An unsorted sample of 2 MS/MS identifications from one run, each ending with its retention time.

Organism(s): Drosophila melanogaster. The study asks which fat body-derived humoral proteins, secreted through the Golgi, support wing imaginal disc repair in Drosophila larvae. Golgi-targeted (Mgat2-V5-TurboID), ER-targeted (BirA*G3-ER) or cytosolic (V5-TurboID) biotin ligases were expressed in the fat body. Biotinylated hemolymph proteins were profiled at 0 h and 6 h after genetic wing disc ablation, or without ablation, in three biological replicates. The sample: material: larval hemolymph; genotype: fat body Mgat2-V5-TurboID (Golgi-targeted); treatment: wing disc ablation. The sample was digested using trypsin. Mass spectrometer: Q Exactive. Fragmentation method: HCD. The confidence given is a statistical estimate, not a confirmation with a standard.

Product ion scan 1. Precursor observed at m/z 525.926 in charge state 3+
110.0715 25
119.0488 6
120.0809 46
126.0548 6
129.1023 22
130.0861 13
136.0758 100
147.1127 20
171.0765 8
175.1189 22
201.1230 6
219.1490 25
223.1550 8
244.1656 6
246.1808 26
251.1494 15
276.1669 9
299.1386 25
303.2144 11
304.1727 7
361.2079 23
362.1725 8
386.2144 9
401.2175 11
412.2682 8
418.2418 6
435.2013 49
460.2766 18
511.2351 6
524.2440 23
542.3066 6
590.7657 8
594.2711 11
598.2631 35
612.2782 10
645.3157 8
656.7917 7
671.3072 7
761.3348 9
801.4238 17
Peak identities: y1 147.1127, y3 412.2682, y6 801.4238, y6 2+ 401.2175, b2 251.1494, b4 511.2351, b5 612.2782, y1-H2O 129.1023, y1-NH3 130.0861, b5-H2O 594.2711, a2 223.1550, int TYP 362.1725, imm(H) 110.0715, imm(Y) 136.0758
Peptide: HLMETYPEYHKK (near certain, 99%)
RT (min): 12.6

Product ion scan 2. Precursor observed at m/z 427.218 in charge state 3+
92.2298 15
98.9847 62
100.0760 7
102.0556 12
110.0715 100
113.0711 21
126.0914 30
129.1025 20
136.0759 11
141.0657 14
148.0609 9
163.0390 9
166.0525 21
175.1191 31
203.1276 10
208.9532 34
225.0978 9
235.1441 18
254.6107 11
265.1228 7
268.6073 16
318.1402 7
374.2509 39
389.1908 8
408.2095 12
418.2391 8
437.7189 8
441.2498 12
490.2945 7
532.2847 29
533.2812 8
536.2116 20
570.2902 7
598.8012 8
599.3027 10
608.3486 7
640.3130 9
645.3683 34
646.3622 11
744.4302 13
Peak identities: y1 175.1191, y3 418.2391, y4 532.2847, y5 645.3683, y6 744.4302, y7 2+ 441.2498, y9 2+ 570.2902, y10 2+ 598.8012, b2 141.0657, b5 536.2116, b5 2+ 268.6073, b6 2+ 318.1402, a2 113.0711, imm(E) 102.0556, imm(H) 110.0715, y10 2+ isotope 599.3027
Peptide: (+26)-GGEEHVLNKDR (very likely, 85%); else something else (long shot, 15%)
RT (min): 10.0